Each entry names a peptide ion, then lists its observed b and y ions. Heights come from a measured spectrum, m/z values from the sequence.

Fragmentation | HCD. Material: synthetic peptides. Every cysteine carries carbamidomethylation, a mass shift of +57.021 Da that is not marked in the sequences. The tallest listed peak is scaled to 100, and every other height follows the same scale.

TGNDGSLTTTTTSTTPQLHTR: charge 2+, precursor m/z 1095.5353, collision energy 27
175.119 / 20 y1
276.167 / 23 y2
413.226 / 35 y3
746.332 / 15 b8
751.421 / 100 y6
852.469 / 29 y7
953.516 / 17 y8
1040.548 / 19 y9
1049.475 / 17 b11
1141.596 / 28 y10
1242.644 / 39 y11
1343.691 / 25 y12
1444.739 / 36 y13
1545.787 / 17 y14

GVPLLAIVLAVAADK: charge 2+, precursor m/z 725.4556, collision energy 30
147.113 / 25 y1
254.150 / 14 b3
262.140 / 8 y2
333.177 / 15 y3
367.234 / 6 b4
404.214 / 18 y4
480.318 / 12 b5
503.282 / 18 y5
551.355 / 10 b6
574.320 / 40 y6
647.411 / 86 y13++
687.404 / 47 y7
786.472 / 82 y8
899.556 / 66 y9
970.593 / 100 y10
1083.677 / 99 y11
1196.761 / 14 y12
1293.814 / 14 y13

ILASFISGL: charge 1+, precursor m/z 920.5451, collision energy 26
132.102 / 1 y1
189.123 / 1 y2
227.175 / 7 b2
276.155 / 9 y3
298.213 / 8 b3
385.245 / 10 b4
389.239 / 10 y4
532.313 / 100 b5
536.308 / 13 y5
623.340 / 10 y6
645.397 / 45 b6
694.377 / 9 y7
732.429 / 14 b7
789.451 / 11 b8
807.461 / 3 y8

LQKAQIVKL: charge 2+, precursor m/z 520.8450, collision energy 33
132.102 / 27 y1
242.150 / 56 b2
260.197 / 71 y2
359.265 / 20 y3
400.274 / 13 y7++
441.282 / 18 b4
455.298 / 25 b8++
464.303 / 27 y8++
569.341 / 12 b5
671.445 / 40 y6
682.425 / 34 b6
781.493 / 32 b7
799.540 / 100 y7

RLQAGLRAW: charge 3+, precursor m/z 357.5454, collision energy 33
199.629 / 14 b3++
205.097 / 26 y1
270.192 / 99 b2
273.163 / 3 y4++
276.134 / 13 y2
398.251 / 88 b3
432.235 / 50 y3
469.288 / 13 b4
526.310 / 11 b5
545.319 / 39 y4
602.341 / 100 y5
639.394 / 4 b6
673.378 / 39 y6

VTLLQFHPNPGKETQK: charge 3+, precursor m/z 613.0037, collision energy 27
147.113 / 43 y1
201.123 / 100 b2
505.262 / 10 y4
568.296 / 10 y10++
574.317 / 17 b10++
641.831 / 18 y11++
666.875 / 7 b12++
690.378 / 5 y6
705.860 / 26 y12++
762.402 / 75 y13++
818.944 / 70 y14++
869.468 / 32 y15++
998.527 / 11 y9

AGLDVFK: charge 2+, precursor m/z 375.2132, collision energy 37
129.066 / 19 b2
147.113 / 56 y1
242.150 / 2 b3
294.181 / 100 y2
357.177 / 1 b4
393.250 / 18 y3
456.245 / 1 b5
508.277 / 23 y4
621.361 / 3 y5
678.382 / 8 y6

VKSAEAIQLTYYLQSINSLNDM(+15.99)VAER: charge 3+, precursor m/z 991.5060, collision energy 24
175.119 / 15 y1
228.171 / 7 b2
304.162 / 18 y2
375.199 / 39 y3
386.240 / 2 b4
474.267 / 10 y4
482.232 / 2 y8++
515.282 / 8 b5
521.301 / 3 b10++
525.748 / 3 y9++
582.769 / 9 y10++
586.320 / 11 b6
602.832 / 3 b11++
621.302 / 13 y5
639.311 / 8 y11++
682.827 / 5 y12++
684.364 / 22 b12++
699.404 / 30 b7
736.329 / 17 y6
740.906 / 10 b13++
746.857 / 12 y13++
803.399 / 7 y14++
804.935 / 12 b14++
827.462 / 17 b8
848.451 / 24 b15++
850.372 / 63 y7
884.930 / 5 y15++
904.993 / 3 b16++
940.546 / 21 b9
962.015 / 6 b17++
963.456 / 39 y8
966.462 / 5 y16++
1005.531 / 11 b18++
1041.594 / 16 b10
1050.488 / 54 y9
1119.094 / 2 b20++
1137.557 / 3 y19++
1164.531 / 100 y10
1204.657 / 18 b11
1250.125 / 3 b22++
1277.615 / 23 y11
1364.647 / 45 y12
1367.721 / 23 b12
1480.805 / 17 b13
1492.706 / 17 y13
1605.790 / 4 y14
1608.863 / 8 b14
1695.895 / 3 b15

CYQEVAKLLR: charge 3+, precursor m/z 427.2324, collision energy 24
175.119 / 8 y1
265.195 / 10 y4++
288.203 / 11 y2
300.713 / 17 y5++
324.101 / 12 b2
350.247 / 23 y6++
401.287 / 34 y3
414.769 / 38 y7++
452.160 / 7 b3
478.798 / 100 y8++
529.382 / 22 y4
560.330 / 83 y9++
581.202 / 17 b4
600.419 / 31 y5
680.271 / 4 b5
699.488 / 12 y6
751.308 / 1 b6
828.530 / 11 y7